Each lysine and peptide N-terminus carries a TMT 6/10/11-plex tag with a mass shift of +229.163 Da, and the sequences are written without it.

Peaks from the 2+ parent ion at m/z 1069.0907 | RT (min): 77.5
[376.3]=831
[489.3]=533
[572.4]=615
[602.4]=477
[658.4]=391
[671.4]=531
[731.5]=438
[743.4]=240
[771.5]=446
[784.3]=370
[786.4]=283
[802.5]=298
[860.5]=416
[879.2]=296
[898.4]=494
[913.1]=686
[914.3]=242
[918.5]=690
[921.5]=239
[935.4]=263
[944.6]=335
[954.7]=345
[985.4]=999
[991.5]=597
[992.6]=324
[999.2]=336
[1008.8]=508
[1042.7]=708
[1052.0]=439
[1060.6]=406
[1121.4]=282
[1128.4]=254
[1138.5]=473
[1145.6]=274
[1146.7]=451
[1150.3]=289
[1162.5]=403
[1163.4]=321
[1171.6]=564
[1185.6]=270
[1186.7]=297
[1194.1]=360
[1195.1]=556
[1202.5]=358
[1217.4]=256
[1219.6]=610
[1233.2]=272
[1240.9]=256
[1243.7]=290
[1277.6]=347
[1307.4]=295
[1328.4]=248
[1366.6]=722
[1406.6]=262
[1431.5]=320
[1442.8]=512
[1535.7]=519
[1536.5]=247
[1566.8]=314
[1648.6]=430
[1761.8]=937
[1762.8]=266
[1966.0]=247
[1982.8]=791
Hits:
1) NLNSLFNNMEELIK - high
Molecular formula: C89[13C]8H159N21[15N]2O28S; Precursor error: +0.6 ppm; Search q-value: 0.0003; From protein: Kinesin-like protein KIF11 (KIF11, P52732); Position in protein: 537-550
Interpreted peaks:
[376.3]=831 y_1+
[489.3]=533 y_2+
[572.4]=615 ?
[602.4]=477 y_3+
[658.4]=391 b_4+
[671.4]=531 ?
[731.5]=438 y_4+
[743.4]=240 a_5+
[771.5]=446 b_5+
[784.3]=370 ?
[786.4]=283 ?
[802.5]=298 ?
[860.5]=416 y_5+
[879.2]=296 ?
[898.4]=494 ?
[913.1]=686 ?
[914.3]=242 ?
[918.5]=690 b_6+
[921.5]=239 ?
[935.4]=263 ?
[944.6]=335 ?
[954.7]=345 ?
[985.4]=999 ?
[991.5]=597 y_6+
[992.6]=324 y_6+ iso1
[999.2]=336 ?
[1008.8]=508 ?
[1042.7]=708 ?
[1052.0]=439 ?
[1060.6]=406 ?
[1121.4]=282 ?
[1128.4]=254 ?
[1138.5]=473 ?
[1145.6]=274 ?
[1146.7]=451 b_8+
[1150.3]=289 ?
[1162.5]=403 ?
[1163.4]=321 ?
[1171.6]=564 ?
[1185.6]=270 ?
[1186.7]=297 ?
[1194.1]=360 ?
[1195.1]=556 ?
[1202.5]=358 ?
[1217.4]=256 ?
[1219.6]=610 y_8+
[1233.2]=272 ?
[1240.9]=256 ?
[1243.7]=290 ?
[1277.6]=347 b_9+
[1307.4]=295 ?
[1328.4]=248 ?
[1366.6]=722 y_9+
[1406.6]=262 b_10+
[1431.5]=320 ?
[1442.8]=512 ?
[1535.7]=519 b_11+
[1536.5]=247 b_11+ iso1
[1566.8]=314 y_11+
[1648.6]=430 b_12+
[1761.8]=937 b_13+
[1762.8]=266 b_13+ iso1
[1966.0]=247 ?
[1982.8]=791 ?

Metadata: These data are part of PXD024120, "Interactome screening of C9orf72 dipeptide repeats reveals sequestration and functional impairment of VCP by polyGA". Sample organism: Homo sapiens. Recorded for this sample: strain: HEK293T; material: cells; extract: streptavidin pull-down of biotinylated proteins; mixed conditions: BioID2 alone, BioID2-polyGP, -polyGA, -polyPA, -polyGR, -polyPR, pools. The protein sample was treated with trypsin for digestion. Mass spectrometer Orbitrap Fusion Lumos, fragmentation CID. MS2 resolution: low (0.5 m/z tolerance).